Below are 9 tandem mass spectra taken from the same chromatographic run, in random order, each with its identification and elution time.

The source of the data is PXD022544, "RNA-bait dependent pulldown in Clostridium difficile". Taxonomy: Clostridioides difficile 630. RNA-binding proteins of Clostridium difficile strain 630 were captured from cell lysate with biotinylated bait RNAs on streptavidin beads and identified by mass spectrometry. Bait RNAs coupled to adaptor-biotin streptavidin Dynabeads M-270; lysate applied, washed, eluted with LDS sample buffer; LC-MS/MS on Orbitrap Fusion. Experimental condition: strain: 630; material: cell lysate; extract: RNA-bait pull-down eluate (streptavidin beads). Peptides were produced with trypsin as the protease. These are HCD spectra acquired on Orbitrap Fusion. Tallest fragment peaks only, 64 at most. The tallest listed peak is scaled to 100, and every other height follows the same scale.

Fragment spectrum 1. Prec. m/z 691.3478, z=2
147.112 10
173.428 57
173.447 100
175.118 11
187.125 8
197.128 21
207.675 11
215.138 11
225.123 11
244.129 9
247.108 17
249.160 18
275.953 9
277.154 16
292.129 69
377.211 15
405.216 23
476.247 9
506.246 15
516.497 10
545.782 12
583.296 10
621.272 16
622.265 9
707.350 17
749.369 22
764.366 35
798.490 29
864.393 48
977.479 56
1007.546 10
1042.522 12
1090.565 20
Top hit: GAYLLDKDETEK 99%
Identified fragments:
mz,ion
292.129,b3
977.479,y8
864.393,y7
405.216,b4
749.369,y6
1090.565,y9
621.272,y5
506.246,y4
545.782,y9++
147.112,y1
tR = 22.2 min

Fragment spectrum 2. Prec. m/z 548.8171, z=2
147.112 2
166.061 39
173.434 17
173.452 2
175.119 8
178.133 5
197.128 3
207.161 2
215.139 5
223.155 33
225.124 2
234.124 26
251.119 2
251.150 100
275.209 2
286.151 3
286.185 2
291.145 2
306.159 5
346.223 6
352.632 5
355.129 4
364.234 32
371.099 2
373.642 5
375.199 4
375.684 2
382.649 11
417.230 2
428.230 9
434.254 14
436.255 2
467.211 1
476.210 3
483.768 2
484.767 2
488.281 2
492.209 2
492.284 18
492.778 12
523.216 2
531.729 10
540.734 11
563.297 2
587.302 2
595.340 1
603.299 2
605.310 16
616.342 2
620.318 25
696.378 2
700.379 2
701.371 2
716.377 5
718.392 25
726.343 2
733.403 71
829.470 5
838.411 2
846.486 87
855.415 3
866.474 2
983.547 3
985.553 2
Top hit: IHILGEMRK 99%
Identified fragments:
mz,ion
251.150,b2
846.486,y7
733.403,y6
223.155,a2
364.234,b3
620.318,y5
434.254,y3
346.223,b3-H2O
716.377,y6-NH3
983.547,y8
563.297,y4
147.112,y1
483.768,y8-NH3++
417.230,y3-NH3
286.185,y2-NH3
tR = 21.8 min

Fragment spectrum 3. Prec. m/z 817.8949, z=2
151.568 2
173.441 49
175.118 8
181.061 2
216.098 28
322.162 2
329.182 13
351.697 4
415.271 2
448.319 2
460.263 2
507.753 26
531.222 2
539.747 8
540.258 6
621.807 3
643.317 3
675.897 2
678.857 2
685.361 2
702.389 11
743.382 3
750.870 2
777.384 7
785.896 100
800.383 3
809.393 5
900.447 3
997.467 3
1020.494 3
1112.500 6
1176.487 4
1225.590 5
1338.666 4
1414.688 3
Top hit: SQLLDNM(+15.99)DLERER 99%
Identified fragments:
mz,ion
785.896,parent-CH4SO++
216.098,b2
507.753,y8-CH4SO++
329.182,b3
702.389,y5
539.747,y8++
175.118,y1
540.258,b5-NH3
1176.487,y9-NH3
800.383,y6-NH3
900.447,y7-CH4SO
460.263,y3
685.361,y5-NH3
tR = 23.4 min

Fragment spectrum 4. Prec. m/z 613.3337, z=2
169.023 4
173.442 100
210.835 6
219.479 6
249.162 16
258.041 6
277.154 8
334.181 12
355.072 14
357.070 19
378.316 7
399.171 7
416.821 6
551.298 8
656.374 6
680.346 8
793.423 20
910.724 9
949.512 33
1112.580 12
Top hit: IYGVLETQFR 99%
Identified fragments:
mz,ion
949.512,y8
793.423,y6
249.162,a2
334.181,b3
1112.580,y9
680.346,y5
551.298,y4
277.154,b2
tR = 30.2 min

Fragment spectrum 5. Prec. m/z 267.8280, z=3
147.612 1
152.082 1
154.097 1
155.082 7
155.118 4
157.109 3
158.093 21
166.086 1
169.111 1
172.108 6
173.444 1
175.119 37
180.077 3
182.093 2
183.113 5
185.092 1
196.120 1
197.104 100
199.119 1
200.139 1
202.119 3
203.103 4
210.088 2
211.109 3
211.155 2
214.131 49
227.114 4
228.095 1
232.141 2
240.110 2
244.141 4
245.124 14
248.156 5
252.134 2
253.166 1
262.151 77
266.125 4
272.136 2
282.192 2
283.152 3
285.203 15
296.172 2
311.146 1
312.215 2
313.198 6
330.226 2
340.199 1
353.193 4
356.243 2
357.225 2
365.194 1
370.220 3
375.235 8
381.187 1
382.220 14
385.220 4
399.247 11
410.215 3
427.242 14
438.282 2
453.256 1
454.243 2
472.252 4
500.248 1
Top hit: GRVNLSR 98%
Identified fragments:
mz,ion
197.104,b2-NH3
262.151,y2
214.131,b2
175.119,y1
158.093,y1-NH3
285.203,a3
427.242,b4
245.124,y2-NH3
399.247,a4
375.235,y3
313.198,b3
472.252,y4-NH3
244.141,y2-H2O
370.220,int. RVN
410.215,b4-NH3
157.109,y1-H2O
357.225,y3-H2O
296.172,b3-NH3
196.120,b2-H2O
tR = 16.2 min

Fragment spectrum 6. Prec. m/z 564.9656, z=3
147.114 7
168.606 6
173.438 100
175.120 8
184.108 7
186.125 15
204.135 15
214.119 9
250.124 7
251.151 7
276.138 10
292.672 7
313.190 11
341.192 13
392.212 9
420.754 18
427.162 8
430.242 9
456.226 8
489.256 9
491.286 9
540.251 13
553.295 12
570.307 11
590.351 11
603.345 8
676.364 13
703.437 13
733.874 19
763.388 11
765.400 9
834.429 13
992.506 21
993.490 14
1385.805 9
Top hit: M(+15.99)KNVVIGTAGHIDHGK 99%
Identified fragments:
mz,ion
992.506,y10
186.125,y2-H2O
204.135,y2
341.192,y3
834.429,y8
553.295,y11++
313.190,int. NVV
570.307,b5-H2O
763.388,y7
276.138,b2
489.256,b4
765.400,b15-NH3++
430.242,b8++
456.226,y4
147.114,y1
tR = 18.4 min

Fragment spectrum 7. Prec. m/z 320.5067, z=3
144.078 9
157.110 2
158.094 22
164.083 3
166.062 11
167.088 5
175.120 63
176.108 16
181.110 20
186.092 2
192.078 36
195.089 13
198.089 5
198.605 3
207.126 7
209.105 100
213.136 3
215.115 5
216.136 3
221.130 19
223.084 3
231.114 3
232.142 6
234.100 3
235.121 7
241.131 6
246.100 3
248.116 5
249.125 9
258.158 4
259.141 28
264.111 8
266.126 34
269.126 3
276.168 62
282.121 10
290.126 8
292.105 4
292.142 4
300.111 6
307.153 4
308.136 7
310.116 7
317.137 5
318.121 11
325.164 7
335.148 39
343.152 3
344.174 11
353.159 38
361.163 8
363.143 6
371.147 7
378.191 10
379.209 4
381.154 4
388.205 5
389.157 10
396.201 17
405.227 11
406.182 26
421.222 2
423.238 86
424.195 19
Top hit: AHGSAIFTR 99%
Identified fragments:
mz,ion
209.105,b2
423.238,y3
175.120,y1
276.168,y2
335.148,b4-H2O
353.159,b4
266.126,b3
259.141,y2-NH3
406.182,b5-H2O
158.094,y1-NH3
181.110,a2
424.195,b5
221.130,int. FT-CO
396.201,a5
195.089,int. HG
405.227,y3-H2O
282.121,int. HGS
249.125,int. FT
264.111,int. HGS-H2O
325.164,a4
248.116,b3-H2O
258.158,y2-H2O
231.114,int. FT-H2O
157.110,y1-H2O
tR = 20.3 min

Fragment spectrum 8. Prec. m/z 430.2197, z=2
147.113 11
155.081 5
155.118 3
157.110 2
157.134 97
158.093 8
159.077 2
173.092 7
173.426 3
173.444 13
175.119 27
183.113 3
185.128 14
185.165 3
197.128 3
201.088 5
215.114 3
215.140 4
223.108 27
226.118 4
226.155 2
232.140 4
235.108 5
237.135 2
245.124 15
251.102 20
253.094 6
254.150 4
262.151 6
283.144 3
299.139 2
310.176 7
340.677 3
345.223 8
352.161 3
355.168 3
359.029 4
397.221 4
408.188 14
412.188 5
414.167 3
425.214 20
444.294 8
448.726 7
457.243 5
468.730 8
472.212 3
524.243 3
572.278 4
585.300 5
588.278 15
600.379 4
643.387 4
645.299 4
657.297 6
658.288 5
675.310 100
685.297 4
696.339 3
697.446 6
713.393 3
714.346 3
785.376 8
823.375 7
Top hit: AISYYSR 99%
Identified fragments:
mz,ion
675.310,y5
157.134,a2
223.108,int. SY-CO
175.119,y1
251.102,int. SY
425.214,y3
245.124,y2-NH3
588.278,y4
408.188,y3-NH3
185.128,b2
158.093,y1-NH3
657.297,y5-H2O
262.151,y2
658.288,y5-NH3
254.150,b3-H2O
414.167,int. SYY
157.110,y1-H2O
tR = 21.5 min

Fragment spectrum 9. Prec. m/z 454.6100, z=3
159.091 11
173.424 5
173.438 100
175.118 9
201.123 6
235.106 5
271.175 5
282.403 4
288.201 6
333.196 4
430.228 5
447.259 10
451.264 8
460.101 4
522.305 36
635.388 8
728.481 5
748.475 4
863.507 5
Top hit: KEIKDLLAYLR 99%
Identified fragments:
mz,ion
522.305,y4
175.118,y1
635.388,y5
451.264,y3
288.201,y2
863.507,y7
271.175,y2-NH3
748.475,y6
tR = 31.1 min